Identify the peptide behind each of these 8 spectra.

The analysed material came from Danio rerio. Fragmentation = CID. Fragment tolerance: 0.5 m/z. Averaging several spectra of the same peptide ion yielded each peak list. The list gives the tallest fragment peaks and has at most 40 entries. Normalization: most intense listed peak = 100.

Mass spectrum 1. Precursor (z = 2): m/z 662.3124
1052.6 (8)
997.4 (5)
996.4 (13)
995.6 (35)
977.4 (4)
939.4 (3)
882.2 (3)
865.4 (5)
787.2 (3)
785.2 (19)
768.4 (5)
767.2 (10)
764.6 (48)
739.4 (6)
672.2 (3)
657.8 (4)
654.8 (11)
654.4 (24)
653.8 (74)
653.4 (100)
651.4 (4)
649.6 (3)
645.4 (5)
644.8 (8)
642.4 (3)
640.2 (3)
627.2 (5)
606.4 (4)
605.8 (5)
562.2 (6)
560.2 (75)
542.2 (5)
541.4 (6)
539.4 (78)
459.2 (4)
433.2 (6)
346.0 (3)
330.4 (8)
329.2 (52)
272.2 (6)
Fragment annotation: 272.2 [y2] | 329.2 [y3] | 539.4 [y5] | 764.6 [y7] | 605.8 [y11^2+] | 459.2 [b4] | 560.2 [b5] | 785.2 [b7] | 882.2 [b8] | 995.6 [b9] | 1052.6 [b10] | 767.2 [b7-18] | 977.4 [b9-18] | 653.4 [prec-18^2+] | 996.4 [b9 iso1]
Sequence: (+42.01)-ADDDTPQPLGPR [99%]
Mods: acetylation on the N-terminus; Formula: C55H86N16O22; Order not fixed by the main ion series: P6-Q7, P11-R12

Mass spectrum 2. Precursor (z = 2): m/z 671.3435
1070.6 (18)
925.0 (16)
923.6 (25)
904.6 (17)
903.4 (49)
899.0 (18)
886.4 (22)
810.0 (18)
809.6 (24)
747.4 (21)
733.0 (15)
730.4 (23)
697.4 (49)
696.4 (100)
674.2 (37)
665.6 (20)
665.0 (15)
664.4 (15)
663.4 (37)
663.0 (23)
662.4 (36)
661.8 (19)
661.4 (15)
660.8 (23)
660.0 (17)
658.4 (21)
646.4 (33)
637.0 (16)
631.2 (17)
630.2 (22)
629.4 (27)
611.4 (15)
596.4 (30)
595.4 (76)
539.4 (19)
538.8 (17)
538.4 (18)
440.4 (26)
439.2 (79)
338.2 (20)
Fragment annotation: 338.2 [y2] | 439.2 [y3] | 538.4 [y4] | 595.4 [y5] | 696.4 [y6] | 809.6 [y7] | 923.6 [y8] | 1070.6 [y9] | 646.4 [b6] | 747.4 [b7] | 903.4 [b9] | 629.4 [b6-17] | 730.4 [b7-17] | 886.4 [b9-17] | 662.4 [prec-18^2+] | 440.4 [y3 iso1] | 596.4 [y5 iso1] | 697.4 [y6 iso1] | 904.6 [b9 iso1]
Sequence: AAEFNITGVTYR [99%]
Mods: none; Formula: C60H92N16O19; From protein: NEDD8-activating enzyme E1 catalytic subunit (uba3, Q7ZVX6); Organism: Danio rerio; Order not fixed by the main ion series: A1-E3, Y11-R12

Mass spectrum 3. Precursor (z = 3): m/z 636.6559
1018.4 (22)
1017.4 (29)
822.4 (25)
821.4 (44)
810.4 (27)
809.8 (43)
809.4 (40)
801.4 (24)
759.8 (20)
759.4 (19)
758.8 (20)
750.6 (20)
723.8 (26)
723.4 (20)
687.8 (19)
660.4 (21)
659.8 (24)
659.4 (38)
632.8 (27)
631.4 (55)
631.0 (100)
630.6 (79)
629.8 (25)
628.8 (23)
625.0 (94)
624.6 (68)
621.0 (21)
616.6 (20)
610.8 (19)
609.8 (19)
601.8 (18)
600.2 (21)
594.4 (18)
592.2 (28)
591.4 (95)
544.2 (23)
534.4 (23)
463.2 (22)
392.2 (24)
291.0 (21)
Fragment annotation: 291.0 [y3] | 392.2 [y4] | 463.2 [y5] | 534.4 [y6] | 591.4 [y7] | 821.4 [b8] | 1017.4 [b10] | 609.8 [b13^2+] | 659.4 [b14^2+] | 687.8 [b15^2+] | 723.8 [b16^2+] | 758.8 [b17^2+] | 809.8 [b18^2+] | 631.0 [prec-18^3+] | 822.4 [b8 iso1] | 1018.4 [b10 iso1]
Sequence: LGAVFM(+15.99)DAPVSGGVGAATSGK [90%]
Mods: oxidation on M6; Formula: C82H134N22O28S; Order not fixed by the main ion series: L1-A8, P9-V10, S11-G13, S19-K21

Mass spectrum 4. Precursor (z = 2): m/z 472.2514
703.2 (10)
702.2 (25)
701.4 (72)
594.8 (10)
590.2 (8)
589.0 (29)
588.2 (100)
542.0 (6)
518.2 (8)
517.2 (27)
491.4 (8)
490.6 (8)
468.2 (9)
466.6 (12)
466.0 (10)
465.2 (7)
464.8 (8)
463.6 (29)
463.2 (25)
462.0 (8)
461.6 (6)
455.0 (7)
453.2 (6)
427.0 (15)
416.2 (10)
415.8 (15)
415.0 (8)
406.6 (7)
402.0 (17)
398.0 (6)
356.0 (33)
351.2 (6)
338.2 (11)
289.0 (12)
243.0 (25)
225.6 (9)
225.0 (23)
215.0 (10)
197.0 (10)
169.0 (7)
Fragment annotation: 289.0 [y2] | 402.0 [y3] | 517.2 [y4] | 588.2 [y5] | 701.4 [y6] | 351.2 [y6^2+] | 243.0 [b2] | 356.0 [b3] | 427.0 [b4] | 542.0 [b5] | 225.0 [b2-18] | 338.2 [b3-18] | 215.0 [a2] | 463.2 [prec-18^2+] | 518.2 [y4 iso1]
Sequence: QNIADINR [99%]
Mods: none; Formula: C38H66N14O14; Order not fixed by the main ion series: Q1-N2, N7-R8

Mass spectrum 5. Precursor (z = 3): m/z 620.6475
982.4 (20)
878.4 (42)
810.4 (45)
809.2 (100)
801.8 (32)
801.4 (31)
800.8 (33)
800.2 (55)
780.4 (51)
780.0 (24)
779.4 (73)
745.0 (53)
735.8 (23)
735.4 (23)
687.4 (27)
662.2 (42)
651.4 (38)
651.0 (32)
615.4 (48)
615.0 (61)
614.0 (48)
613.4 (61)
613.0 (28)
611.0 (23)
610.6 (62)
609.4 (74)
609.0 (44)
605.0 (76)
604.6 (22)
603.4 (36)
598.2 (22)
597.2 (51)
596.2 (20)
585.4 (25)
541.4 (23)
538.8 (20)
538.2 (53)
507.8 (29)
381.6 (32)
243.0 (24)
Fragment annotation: 538.2 [y4] | 651.4 [y5] | 779.4 [y6] | 878.4 [y7] | 745.0 [y13^2+] | 243.0 [b2] | 613.4 [b5] | 982.4 [b9] | 541.4 [b10^2+] | 662.2 [b12^2+] | 735.4 [b13^2+] | 585.4 [a5] | 596.2 [b5-17 or b11-18^2+] | 615.0 [prec-18^3+]
Sequence: NQELKPSANVQIM(+15.99)SER [99%]
Mods: oxidation on M13; Formula: C76H130N24O28S; Order not fixed by the main ion series: N1-Q2, L4-K5, P6-N9, S14-R16

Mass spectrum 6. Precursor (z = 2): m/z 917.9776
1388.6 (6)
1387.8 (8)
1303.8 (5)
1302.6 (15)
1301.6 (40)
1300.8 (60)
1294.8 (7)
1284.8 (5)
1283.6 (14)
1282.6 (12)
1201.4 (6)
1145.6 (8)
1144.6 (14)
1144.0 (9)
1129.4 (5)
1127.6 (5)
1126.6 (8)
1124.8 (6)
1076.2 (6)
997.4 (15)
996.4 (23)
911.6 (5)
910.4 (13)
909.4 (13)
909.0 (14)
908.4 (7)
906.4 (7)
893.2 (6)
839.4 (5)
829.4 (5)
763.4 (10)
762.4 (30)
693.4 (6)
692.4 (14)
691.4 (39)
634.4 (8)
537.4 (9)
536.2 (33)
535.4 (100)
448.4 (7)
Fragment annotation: 448.4 [y3] | 535.4 [y4] | 634.4 [y5] | 691.4 [y6] | 762.4 [y7] | 996.4 [y9] | 1124.8 [y10] | 1294.8 [y12] | 839.4 [b8] | 1144.6 [b11] | 1201.4 [b12] | 1300.8 [b13] | 1387.8 [b14] | 908.4 [b9-18] | 1126.6 [b11-18] | 1282.6 [b13-18] | 1283.6 [b13-17] | 909.0 [prec-18^2+] | 692.4 [y6 iso1] | 763.4 [y7 iso1] | 997.4 [y9 iso1] | 1145.6 [b11 iso1]
Sequence: AVIEQGLQSFAGVSC(+57.02)IR [99%]
Mods: carbamidomethylation on C15; Formula: C79H131N23O25S; Order not fixed by the main ion series: A1-Q5, G6-L7, S9-F10, C15-R17

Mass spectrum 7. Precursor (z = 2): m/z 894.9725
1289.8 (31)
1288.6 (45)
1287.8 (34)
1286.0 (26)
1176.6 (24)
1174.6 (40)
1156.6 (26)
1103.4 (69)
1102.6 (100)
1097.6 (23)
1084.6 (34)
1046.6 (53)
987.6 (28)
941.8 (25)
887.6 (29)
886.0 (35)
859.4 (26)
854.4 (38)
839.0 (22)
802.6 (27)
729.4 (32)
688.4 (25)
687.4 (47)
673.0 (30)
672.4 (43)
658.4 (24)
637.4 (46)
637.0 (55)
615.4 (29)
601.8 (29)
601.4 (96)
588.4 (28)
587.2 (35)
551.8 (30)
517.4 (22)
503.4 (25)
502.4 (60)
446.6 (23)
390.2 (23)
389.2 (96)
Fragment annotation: 517.4 [y5] | 588.4 [y6] | 687.4 [y7] | 802.6 [y8] | 1046.6 [y10] | 1174.6 [y11] | 1287.8 [y12] | 729.4 [y14^2+] | 389.2 [b4] | 502.4 [b5] | 615.4 [b6] | 987.6 [b9] | 1102.6 [b10] | 551.8 [b10^2+] | 601.4 [b11^2+] | 637.0 [b12^2+] | 672.4 [b13^2+] | 1156.6 [y11-18] | 1084.6 [b10-18] | 886.0 [prec-18^2+] | 390.2 [b4 iso1] | 503.4 [b5 iso1] | 688.4 [y7 iso1] | 1103.4 [b10 iso1]
Sequence: (+42.01)-AFAGILKDEDVAAALKD [99%]
Mods: acetylation on the N-terminus; Formula: C80H129N19O27; From protein: Parvalbumin-2 (pvalb2, Q9I8V0); Organism: Danio rerio; Order not fixed by the main ion series: A1-A3, D8-E9, A14-D17

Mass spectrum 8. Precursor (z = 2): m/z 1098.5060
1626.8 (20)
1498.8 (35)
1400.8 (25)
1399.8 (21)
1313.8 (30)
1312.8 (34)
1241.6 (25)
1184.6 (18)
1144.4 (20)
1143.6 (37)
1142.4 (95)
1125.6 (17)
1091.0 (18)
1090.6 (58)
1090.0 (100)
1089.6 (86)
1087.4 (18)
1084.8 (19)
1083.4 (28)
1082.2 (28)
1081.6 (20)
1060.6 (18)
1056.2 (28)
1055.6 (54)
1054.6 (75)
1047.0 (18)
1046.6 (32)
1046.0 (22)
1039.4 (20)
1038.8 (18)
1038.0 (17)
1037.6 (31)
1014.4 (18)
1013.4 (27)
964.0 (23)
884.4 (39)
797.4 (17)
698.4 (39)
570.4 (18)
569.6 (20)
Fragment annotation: 698.4 [y6] | 797.4 [y7] | 884.4 [y8] | 1013.4 [y9] | 1142.4 [y10] | 1241.6 [y11] | 1054.6 [b10] | 1312.8 [b12] | 1399.8 [b13] | 1498.8 [b14] | 1626.8 [b15] | 1037.6 [b10-17] | 1090.0 [prec-18^2+] | 1014.4 [y9 iso1] | 1055.6 [b10 iso1] | 1143.6 [y10 iso1] | 1313.8 [b12 iso1]
Sequence: AVTPLNLDMVEESVQTM(+15.99)DTS [90%]
Mods: oxidation on M17; Formula: C90H150N22O37S2; Order not fixed by the main ion series: A1-M9, T16-S20